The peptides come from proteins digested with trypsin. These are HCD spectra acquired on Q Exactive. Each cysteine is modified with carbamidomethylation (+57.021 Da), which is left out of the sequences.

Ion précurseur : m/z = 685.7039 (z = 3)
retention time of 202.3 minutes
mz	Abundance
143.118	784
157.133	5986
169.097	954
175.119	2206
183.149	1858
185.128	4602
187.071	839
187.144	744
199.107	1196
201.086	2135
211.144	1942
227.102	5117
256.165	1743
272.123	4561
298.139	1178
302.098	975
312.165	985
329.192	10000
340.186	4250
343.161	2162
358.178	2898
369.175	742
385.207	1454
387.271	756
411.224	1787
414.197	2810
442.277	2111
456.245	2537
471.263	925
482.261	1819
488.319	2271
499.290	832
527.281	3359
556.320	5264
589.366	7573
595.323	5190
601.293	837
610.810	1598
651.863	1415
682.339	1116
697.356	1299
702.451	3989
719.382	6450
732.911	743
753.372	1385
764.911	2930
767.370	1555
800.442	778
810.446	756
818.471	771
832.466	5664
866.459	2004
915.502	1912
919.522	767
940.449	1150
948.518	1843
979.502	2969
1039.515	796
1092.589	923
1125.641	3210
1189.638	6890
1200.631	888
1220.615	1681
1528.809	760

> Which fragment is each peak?
157.133,a2
169.097,AP internal
175.119,y1
183.149,LP-CO internal
185.128,b2
199.107,PE-CO internal
201.086,AE internal
211.144,LP internal
227.102,PE internal
256.165,b3
272.123,AEA internal
298.139,APE internal
312.165,y3-NH3
329.192,y3
340.186,PEL internal
343.161,AEAA internal
358.178,PLM[Oxidation] internal
369.175,EAAP internal
385.207,b4
411.224,APEL internal
442.277,y4
456.245,b5
471.263,LPLM[Oxidation] internal
499.290,a6
527.281,b6
556.320,y5
595.323,y10^2
651.863,y11^2
697.356,PELPLM[Oxidation] internal
719.382,y6
732.911,y13-CH4SO^2
753.372,b8
764.911,y13^2
832.466,y7
866.459,b9
915.502,y8-CH4SO
979.502,y8
1092.589,y9
1125.641,y10-CH4SO
1189.638,y10
1528.809,y13

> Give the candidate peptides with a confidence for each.
AIAEAAPELPLM[Oxidation]LYNIPGR [99%]

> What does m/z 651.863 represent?
Peak m/z 651.863 -> y11^2: the last 11 residues (LPLMLYNIPGR), charge 2+.

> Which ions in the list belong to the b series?
b2, b3, b4, b5, b6, b8 and b9.

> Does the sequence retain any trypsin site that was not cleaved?
Count: 0.

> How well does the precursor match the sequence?
The calculated m/z equals 685.7030; accordingly, the error equals +1.4 ppm.